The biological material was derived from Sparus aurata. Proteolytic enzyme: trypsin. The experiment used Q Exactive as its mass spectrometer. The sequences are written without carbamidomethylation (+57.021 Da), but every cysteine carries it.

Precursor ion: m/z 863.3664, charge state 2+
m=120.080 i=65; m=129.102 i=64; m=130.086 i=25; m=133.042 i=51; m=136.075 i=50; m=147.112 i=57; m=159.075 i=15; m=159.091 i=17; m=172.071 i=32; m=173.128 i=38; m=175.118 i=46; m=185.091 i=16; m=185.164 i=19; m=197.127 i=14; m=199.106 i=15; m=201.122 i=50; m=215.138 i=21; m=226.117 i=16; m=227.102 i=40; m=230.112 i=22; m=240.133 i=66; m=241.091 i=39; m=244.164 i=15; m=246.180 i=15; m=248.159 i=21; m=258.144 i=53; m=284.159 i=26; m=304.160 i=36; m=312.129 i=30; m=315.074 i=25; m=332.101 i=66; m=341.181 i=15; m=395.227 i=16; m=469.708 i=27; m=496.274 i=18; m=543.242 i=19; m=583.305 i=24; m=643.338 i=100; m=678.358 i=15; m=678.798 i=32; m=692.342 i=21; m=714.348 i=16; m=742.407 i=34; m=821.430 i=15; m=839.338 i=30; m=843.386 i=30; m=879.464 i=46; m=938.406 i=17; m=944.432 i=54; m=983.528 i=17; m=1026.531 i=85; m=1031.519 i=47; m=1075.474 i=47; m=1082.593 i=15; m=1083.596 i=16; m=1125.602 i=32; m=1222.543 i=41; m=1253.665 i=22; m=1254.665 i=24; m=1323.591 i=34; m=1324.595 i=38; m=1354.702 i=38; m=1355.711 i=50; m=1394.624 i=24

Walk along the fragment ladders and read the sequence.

The precursor appears at m/z 863.3664 with charge 2+; its neutral mass is 1724.718 Da.

y series (read from the C-terminus; start 19.018, water plus a proton):
y1 147.112: +128.094 = K
y2 248.159: +101.047 = T
y3 395.227: +147.068 = F
y4 496.274: +101.047 = T
y5 583.305: +87.031 = S
y6 714.348: +131.043 = M
y7 843.386: +129.038 = E
y8 944.432: +101.046 = T
y9 1075.474: +131.042 = M
y10 1222.543: +147.069 = F
y11 1323.591: +101.048 = T
y12 1394.624: +71.033 = A
Whole peptide (MH+) minus the last y ion: 331.10 = an unread stretch

b ions: N-terminus first, starting mass one proton (1.007):
b2 172.071: +171.064 = possibly G + N (order not shown)
b3 332.101: +160.030 = C(+57.02)

Putting the steps together: <gap 171.064>CATFMTEMSTFTK. This is not a full sequence.

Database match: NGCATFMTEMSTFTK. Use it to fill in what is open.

The gap of 171.064 is NG, calculated 171.064.
The whole peptide comes to 1724.721 Da, against 1724.718 measured.

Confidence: 99%
Assigned peaks: 147.112 is y1+, 248.159 is y2+, 395.227 is y3+, 496.274 is y4+, 583.305 is y5+, 714.348 is y6+, 843.386 is y7+, 944.432 is y8+, 1075.474 is y9+, 1222.543 is y10+, 1323.591 is y11+, 1394.624 is y12+, 172.071 is b2+, 332.101 is b3+, 129.102 is y1-H2O+, 130.086 is y1-NH3+, 315.074 is b3-NH3+, 120.080 is imm. F, 133.042 is imm. C(cam), 1324.595 is y11+ M+1
Likely also present: ASVITQVFHVPLEER/2 at m/z 862.97, with 159.075 is b2+, 175.118 is y1+, 258.144 is b3+, 304.160 is y2+, 643.338 is y5+, 742.407 is y6+, 879.464 is y7+, 983.528 is b9+, 1026.531 is y8+, 1082.593 is b10+, 1125.602 is y9+, 1253.665 is y10+, 1354.702 is y11+